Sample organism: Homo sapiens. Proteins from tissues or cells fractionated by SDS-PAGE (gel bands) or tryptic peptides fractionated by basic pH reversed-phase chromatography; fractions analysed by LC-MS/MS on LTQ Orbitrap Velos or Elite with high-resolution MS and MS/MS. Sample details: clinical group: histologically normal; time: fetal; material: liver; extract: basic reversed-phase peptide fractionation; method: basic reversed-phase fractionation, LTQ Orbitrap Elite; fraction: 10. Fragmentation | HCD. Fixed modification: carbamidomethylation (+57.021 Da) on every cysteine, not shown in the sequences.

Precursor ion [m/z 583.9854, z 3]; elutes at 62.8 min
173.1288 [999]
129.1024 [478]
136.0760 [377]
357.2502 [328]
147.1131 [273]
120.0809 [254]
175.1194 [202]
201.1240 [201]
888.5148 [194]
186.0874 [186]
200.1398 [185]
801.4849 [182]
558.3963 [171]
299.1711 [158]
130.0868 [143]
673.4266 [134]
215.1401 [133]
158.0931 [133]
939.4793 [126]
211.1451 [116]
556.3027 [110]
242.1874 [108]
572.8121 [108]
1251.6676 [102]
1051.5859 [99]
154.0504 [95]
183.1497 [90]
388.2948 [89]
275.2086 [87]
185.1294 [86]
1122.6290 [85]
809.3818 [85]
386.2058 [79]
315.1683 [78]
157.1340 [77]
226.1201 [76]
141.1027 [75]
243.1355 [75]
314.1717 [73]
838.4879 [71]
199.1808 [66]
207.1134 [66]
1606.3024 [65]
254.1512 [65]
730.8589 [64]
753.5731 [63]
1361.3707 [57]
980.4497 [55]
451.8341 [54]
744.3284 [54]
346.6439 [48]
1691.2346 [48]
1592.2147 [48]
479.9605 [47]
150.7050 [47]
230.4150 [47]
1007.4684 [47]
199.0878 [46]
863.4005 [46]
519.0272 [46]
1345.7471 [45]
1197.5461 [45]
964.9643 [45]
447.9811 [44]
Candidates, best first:
#1 SINAIEAYSGAN(deam)GILKK | high, 99%
PTMs: deamidation on N12 | Precursor error: +2.0 ppm | Matched intensity: 60% | Bond coverage: 13 of 16 | From protein: 3-hydroxyisobutyrate dehydrogenase, mitochondrial (HIBADH, P31937)
Peak identities: y1-H2O at 129.1024, y1-NH3 at 130.0868, imm. Y at 136.0760, y1 at 147.1131, internal AI-CO at 157.1340, internal NA-CO at 158.0931, a2 at 173.1288, internal AI at 185.1294, internal NA at 186.0874, b2 at 201.1240, internal IE-CO at 215.1401, internal LK at 242.1874, internal IE at 243.1355, y2 at 275.2086, internal INA at 299.1711, internal AIE at 314.1717, b3 at 315.1683, b4 at 386.2058, y3 at 388.2948, y5 at 558.3963, y6 at 673.4266, y8 at 801.4849, y9 at 888.5148, y10 at 1051.5859, y11 at 1122.6290, y12 at 1251.6676